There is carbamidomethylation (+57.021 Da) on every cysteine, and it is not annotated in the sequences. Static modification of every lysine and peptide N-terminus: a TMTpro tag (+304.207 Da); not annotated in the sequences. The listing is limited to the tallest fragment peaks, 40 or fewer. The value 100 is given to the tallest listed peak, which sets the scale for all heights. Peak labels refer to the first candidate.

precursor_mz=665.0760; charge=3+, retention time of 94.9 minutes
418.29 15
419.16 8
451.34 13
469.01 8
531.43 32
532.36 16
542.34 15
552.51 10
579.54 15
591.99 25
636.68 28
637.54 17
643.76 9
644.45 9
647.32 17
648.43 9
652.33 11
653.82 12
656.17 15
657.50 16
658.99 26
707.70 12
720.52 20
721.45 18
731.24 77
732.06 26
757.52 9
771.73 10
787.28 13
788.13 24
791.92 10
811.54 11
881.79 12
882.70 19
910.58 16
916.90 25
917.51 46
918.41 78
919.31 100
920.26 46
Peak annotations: 591.99 is b5++ | 910.58 is y5 | 657.50 is b6++ | 542.34 is b4++ | 579.54 is y2 | 451.34 is y1 | 811.54 is y4 | 469.01 is b3++
Match: KAQFVMTQK
Match confidence: almost certain
PTMs: only the fixed ones; Molecular formula: C72[13C]21H156N16[15N]6O22S

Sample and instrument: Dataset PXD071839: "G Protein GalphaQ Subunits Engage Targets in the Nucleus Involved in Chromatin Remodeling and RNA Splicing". The sample was sourced from Homo sapiens. Recorded for this sample: strain: HEK293A; material: cells; extract: streptavidin pulldown of biotinylated proteins; multiplexed conditions: Galphaq(Q209L)-TurboID, Galphaq(wild type)-TurboID, TurboID-CaaX control. The protein sample was treated with trypsin for digestion. The instrument was Orbitrap Fusion, and the fragmentation method was CID. Fragment m/z values are accurate only to about 0.5.